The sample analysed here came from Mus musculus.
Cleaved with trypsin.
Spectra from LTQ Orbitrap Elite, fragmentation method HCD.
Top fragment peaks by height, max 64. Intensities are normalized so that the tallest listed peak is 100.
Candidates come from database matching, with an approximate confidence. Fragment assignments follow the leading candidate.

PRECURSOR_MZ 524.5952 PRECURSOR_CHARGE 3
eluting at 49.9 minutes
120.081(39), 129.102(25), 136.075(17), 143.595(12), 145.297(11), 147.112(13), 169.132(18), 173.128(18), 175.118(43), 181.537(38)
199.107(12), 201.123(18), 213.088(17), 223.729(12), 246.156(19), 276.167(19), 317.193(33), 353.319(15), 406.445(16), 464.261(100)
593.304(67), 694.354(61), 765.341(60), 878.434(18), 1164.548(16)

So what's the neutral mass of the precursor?
From (m/z − 1.00728) × 3 we get 1570.764 Da.

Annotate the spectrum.
175.12 [y1] | 246.16 [y2] | 317.19 [y3] | 464.26 [y4] | 593.30 [y5] | 694.35 [y6] | 765.34 [b7] | 1164.55 [y11-17] | 120.08 [imm(F)]

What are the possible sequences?
1. KDFSATDLTEFAAR - confident

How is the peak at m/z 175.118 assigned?
The signal at m/z 175.118 is annotated y1: the last residue (R), charge 1+.

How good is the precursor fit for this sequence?
The deviation from the calculated m/z of 524.5949 is +0.7 ppm.

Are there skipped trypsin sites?
Missed cleavages: 1; C-terminal to K1.

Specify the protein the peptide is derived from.
3-ketoacyl-CoA thiolase, mitochondrial (Acaa2, Q8BWT1), residues 25 to 38.